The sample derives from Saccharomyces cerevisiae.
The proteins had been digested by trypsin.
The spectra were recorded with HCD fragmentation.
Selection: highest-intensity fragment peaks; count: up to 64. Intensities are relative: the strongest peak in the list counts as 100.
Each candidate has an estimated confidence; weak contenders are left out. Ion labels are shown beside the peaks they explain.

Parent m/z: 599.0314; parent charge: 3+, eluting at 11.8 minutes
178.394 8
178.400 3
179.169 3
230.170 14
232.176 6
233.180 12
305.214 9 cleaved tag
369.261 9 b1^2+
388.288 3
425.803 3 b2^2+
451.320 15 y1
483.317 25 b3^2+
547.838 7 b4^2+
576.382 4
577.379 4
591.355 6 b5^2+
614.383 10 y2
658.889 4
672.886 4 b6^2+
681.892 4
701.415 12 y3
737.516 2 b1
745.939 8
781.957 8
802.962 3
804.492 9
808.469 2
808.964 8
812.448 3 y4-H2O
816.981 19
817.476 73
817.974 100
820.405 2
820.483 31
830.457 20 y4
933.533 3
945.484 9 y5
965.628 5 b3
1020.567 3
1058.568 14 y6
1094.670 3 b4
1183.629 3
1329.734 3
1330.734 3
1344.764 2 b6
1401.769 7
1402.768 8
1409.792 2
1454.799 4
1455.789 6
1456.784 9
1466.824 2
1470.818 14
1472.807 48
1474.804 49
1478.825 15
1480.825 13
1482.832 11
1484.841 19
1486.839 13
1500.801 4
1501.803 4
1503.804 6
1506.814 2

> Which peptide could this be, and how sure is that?
[TMTpro]-K[TMTpro]LDESYK[TMTpro]
Match confidence: 0.99
Alternatives: none close

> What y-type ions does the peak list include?
y1, y2, y3, y4, y5 and y6.

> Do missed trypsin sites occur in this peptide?
The peptide has 1, after K1.

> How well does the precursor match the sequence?
Since the calculated m/z is 599.0309, the error works out to +0.8 ppm.

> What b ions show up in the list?
b1, b2, b3, b4, b5 and b6.